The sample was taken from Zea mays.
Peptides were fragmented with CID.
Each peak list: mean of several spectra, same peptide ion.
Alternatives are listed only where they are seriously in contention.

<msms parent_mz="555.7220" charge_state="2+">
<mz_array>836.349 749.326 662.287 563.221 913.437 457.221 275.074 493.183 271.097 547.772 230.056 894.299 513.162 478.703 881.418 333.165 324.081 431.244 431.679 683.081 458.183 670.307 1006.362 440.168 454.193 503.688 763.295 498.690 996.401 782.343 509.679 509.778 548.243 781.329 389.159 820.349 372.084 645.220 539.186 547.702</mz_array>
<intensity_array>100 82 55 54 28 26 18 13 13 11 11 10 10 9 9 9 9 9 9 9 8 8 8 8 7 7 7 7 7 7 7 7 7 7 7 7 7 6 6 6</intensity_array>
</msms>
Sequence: NC(+57.02)SSVDDDAK
Conf.: 99%
Not ruled out: none close
Modifications: carbamidomethylation on C2
Elemental formula: C41H67N13O21S
Calculated monoisotopic mass: 1109.4295 Da
Matched intensity: 54%
Marked peaks:
836.349 → y8
749.326 → y7
662.287 → y6
563.221 → y5
275.074 → b2
333.165 → y3
498.690 → y9++
996.401 → y9
389.159 → internal-SSVD
645.220 → b6-H2O